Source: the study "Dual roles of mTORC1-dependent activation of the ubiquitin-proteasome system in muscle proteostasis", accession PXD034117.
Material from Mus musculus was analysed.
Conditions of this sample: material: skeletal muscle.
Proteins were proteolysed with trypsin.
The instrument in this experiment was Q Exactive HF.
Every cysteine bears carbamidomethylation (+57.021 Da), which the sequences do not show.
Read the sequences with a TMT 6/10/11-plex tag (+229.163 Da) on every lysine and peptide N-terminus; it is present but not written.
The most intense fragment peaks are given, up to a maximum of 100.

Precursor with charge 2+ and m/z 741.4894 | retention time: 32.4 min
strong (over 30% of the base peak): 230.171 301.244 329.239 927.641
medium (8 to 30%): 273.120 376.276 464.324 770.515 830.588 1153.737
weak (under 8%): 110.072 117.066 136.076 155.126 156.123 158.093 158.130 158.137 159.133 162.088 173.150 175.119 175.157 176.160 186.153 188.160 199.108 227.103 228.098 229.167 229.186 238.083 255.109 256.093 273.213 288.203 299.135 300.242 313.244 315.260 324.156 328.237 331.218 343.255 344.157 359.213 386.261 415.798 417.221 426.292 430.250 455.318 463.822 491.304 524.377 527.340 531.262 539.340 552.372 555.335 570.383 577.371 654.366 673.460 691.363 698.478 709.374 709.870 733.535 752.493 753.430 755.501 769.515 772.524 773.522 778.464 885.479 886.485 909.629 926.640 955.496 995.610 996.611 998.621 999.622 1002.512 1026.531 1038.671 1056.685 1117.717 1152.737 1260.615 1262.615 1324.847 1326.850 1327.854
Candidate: VPEPPKK
P(correct): 0.99
Modified residues: only the fixed ones
Formula: C61[13C]12H123N12[15N]3O16
Theoretical neutral mass: 1480.9586 Da
Error: +3.8 ppm
Matched intensity: 64%
Backbone bonds with an ion: 6 of 6
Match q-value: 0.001
Order taken from the database: none
Peak assignments:
- 230.171: whole tag
- 927.641: y4
- 301.244: a1
- 329.239: b1
- 464.324: y4^2
- 1153.737: y6
- 376.276: y1
- 830.588: y3
- 555.335: b3
- 577.371: y6^2
- 733.535: y2
- 527.340: a3
- 227.103: int(PE)
- 552.372: int(PPK)
- 1056.685: y5
- 1038.671: y5-18
- 199.108: int(PE-28)
- 778.464: int(PEPPK)
- 455.318: int(PK)
- 426.292: b2
- 324.156: int(PEP)
- 909.629: y4-18